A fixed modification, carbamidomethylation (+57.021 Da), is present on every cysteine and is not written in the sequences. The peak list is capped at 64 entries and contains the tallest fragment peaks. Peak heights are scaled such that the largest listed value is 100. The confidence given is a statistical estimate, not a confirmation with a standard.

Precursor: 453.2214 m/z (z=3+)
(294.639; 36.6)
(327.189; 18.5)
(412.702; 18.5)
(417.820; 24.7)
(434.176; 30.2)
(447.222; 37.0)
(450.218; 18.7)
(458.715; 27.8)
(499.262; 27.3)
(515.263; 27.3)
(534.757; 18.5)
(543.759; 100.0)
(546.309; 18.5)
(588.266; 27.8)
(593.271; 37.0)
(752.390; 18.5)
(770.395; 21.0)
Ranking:
1. GDVGIRGDPGDSGR	0.90
Modifications: none
Formula: C53H88N20O22
Mass error: +3.1 ppm
Backbone bonds with an ion: 4 of 13
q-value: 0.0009
Protein match: Collagen alpha-3(VI) chain (Col6a3, E9PWQ3)
Neutral mass: 1356.642 Da
Residues the ladder does not order: G1-V3, R6-D8, P9-R14
Peaks accounted for:
588.266,y6+
294.639,y6++
458.715,y9++
515.263,y10++
543.759,y11++
534.757,y11-H2O++
447.222,prec-H2O+++

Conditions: Sampled organism(s): Mus musculus. Recorded for this sample: time: adult. The peptides result from digestion with trypsin. Analysis was carried out on TripleTOF 5600.